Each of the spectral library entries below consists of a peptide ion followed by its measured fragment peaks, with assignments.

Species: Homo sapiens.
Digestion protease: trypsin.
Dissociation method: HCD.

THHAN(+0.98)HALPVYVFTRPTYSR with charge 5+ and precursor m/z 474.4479
BEGIN PEAKS
110.072,"3" [H immonium]
120.082,"10" [F immonium]
136.076,"43" [Y immonium]
169.134,"11" [internal-PV-CO]
175.120,"6" [y(1)]
197.129,"6" [internal-PV]
201.124,"2"
219.150,"3"
235.145,"6"
239.115,"10" [b(2)]
350.153,"9" [b(6)++]
360.194,"3" [internal-PVY]
371.675,"5"
376.665,"4" [b(7)-H2O++]
385.672,"23" [b(7)++]
418.221,"3"
428.216,"7"
433.209,"6" [b(8)-H2O++]
440.738,"19" [y(7)++]
441.729,"4"
442.214,"33" [b(8)++]
464.959,"8"
489.259,"6"
490.741,"16" [b(9)++]
505.266,"5" [y(8)-H2O++]
514.273,"100" [y(8)++]
526.277,"8"
540.276,"23" [b(10)++]
562.238,"3" [b(5)]
563.807,"55" [y(9)++]
602.344,"7"
607.811,"3"
621.809,"7" [b(11)++]
623.318,"14" [y(5)]
645.338,"31" [y(10)++]
770.340,"4" [b(7)]
841.435,"3"
863.437,"4" [y(7)-NH3]
865.416,"3" [b(8)-H2O]
883.420,"15" [b(8)]
END PEAKS
Est. probability: 99%

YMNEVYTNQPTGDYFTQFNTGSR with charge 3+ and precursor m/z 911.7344
BEGIN PEAKS
101.071,"21" [Q immonium]
120.081,"47" [F immonium]
129.102,"19"
130.065,"41"
136.075,"100" [Y immonium]
159.091,"29"
170.060,"25"
175.118,"21" [y(1)]
216.097,"15" [internal-TN]
219.112,"23"
243.108,"14" [internal-NQ]
244.091,"29" [internal-NE]
267.116,"31" [a(2)]
319.172,"21" [y(3)]
343.161,"31" [internal-NEV]
344.156,"15" [internal-TNQ]
371.154,"38" [internal-PTGD]
396.189,"14" [y(7)-H2O++]
409.152,"15" [b(3)]
420.219,"24" [y(4)]
506.224,"16" [internal-NEVY]
507.221,"22" [internal-YTNQ]
534.270,"32"
538.193,"26" [b(4)]
576.252,"18"
637.262,"22" [b(5)]
681.330,"71" [y(6)]
736.283,"15"
795.859,"30" [y(14)++]
809.388,"40" [y(7)]
851.395,"14"
971.516,"20"
1057.502,"59" [y(9)]
1143.476,"14" [b(9)]
1150.643,"27"
1220.559,"22" [y(10)]
1392.627,"21" [y(12)]
1493.650,"14" [y(13)]
1590.717,"24" [y(14)]
1591.695,"19"
END PEAKS
Est. probability: 99%